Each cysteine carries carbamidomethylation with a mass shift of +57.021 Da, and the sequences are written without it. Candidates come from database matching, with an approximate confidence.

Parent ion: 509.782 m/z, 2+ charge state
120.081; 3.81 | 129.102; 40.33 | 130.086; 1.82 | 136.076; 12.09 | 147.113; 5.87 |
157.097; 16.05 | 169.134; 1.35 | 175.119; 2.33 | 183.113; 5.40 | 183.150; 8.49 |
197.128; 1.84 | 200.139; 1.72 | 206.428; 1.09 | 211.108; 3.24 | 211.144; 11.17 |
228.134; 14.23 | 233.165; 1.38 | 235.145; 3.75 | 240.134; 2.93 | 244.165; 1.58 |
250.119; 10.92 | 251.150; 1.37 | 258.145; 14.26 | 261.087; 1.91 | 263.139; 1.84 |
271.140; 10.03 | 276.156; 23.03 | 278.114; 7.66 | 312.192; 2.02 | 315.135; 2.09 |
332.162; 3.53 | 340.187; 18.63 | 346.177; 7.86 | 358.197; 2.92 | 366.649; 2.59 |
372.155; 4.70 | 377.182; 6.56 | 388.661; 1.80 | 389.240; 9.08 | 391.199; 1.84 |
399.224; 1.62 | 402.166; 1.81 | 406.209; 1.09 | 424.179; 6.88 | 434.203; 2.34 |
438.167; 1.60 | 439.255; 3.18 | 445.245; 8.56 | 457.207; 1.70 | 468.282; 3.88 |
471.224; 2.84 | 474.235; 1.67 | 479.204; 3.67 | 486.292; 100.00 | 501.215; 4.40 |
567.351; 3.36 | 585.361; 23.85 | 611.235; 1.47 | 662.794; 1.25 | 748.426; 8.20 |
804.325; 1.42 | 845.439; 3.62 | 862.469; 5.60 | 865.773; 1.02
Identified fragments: 129.102 a1; 130.086 y1-NH3; 136.076 imm Y; 147.113 y1; 157.097 b1; 169.134 int. VP-CO; 183.150 int. PL-CO; 197.128 int. VP; 211.144 int. PL; 235.145 int. YV-CO; 250.119 int. NY-CO; 258.145 y2-H2O; 263.139 int. YV; 271.140 b2; 276.156 y2; 278.114 int. NY; 340.187 int. PLE; 377.182 int. NYV; 389.240 y3; 406.209 a3; 434.203 b3; 439.255 int. VPLE; 468.282 y4-H2O; 474.235 int. NYVP; 486.292 y4; 567.351 y5-H2O; 585.361 y5; 748.426 y6; 845.439 y7-NH3; 862.469 y7
Sequence: [+43.0058]-LNYVPLEK
Estimated probability: 0.99
Modifications: carbamylation on the N-terminus
Chemical formula: C47H75N11O14
Calculated mass: 1017.5495 Da
Protein's organism: Homo sapiens
Precursor neutral mass: 1017.549 Da
Order not shown by the fragments: none

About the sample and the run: The biological source of the sample is Homo sapiens. Proteolysis was carried out with trypsin. Fragmentation = HCD.